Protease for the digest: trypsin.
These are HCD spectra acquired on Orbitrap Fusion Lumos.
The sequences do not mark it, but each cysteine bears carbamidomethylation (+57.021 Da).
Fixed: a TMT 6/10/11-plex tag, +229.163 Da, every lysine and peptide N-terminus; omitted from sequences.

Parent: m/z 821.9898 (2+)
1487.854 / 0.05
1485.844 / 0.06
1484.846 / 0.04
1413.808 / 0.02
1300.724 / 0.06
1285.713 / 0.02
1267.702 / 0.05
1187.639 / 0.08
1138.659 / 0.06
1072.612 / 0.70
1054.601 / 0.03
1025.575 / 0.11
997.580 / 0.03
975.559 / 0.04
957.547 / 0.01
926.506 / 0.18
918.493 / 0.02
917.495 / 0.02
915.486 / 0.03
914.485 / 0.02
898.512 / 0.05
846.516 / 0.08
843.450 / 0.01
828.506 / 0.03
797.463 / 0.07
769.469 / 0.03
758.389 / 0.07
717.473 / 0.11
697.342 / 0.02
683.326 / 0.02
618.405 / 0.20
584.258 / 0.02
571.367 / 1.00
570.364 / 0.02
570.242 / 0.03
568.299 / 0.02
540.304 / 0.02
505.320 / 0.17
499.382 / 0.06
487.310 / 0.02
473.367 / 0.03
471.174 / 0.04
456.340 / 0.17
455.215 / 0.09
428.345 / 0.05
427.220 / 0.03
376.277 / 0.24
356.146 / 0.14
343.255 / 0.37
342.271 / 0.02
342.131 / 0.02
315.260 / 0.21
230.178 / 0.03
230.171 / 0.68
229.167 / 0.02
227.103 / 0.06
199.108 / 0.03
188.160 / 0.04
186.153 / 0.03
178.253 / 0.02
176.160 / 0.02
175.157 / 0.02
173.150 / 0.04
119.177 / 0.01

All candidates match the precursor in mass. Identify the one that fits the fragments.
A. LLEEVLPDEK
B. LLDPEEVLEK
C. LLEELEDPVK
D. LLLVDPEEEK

B
For the b and y ions, the match counts are 8 for A, 17 for B, 6 for C and 8 for D.

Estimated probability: 0.99
Labelled peaks: internal PE-CO at 199.108 | internal PE at 227.103 | intact tag at 230.171 | a(1) at 315.260 | internal DPE at 342.131 | b(1) at 343.255 | internal PEE at 356.146 | y(1) at 376.277 | a(2) at 428.345 | internal LDPE at 455.215 | b(2) at 456.340 | internal DPEE at 471.174 | y(2)-H2O at 487.310 | y(2) at 505.320 | internal PEEVL at 568.299 | b(3) at 571.367 | y(3) at 618.405 | internal PEEVLE at 697.342 | y(4) at 717.473 | a(5) at 769.469 | b(5) at 797.463 | y(5)-H2O at 828.506 | y(5) at 846.516 | a(6) at 898.512 | b(6) at 926.506 | y(6)-H2O at 957.547 | y(6) at 975.559 | a(7) at 997.580 | b(7) at 1025.575 | y(7)-H2O at 1054.601 | y(7) at 1072.612 | b(8) at 1138.659 | y(8) at 1187.639 | b(9) at 1267.702 | y(9) at 1300.724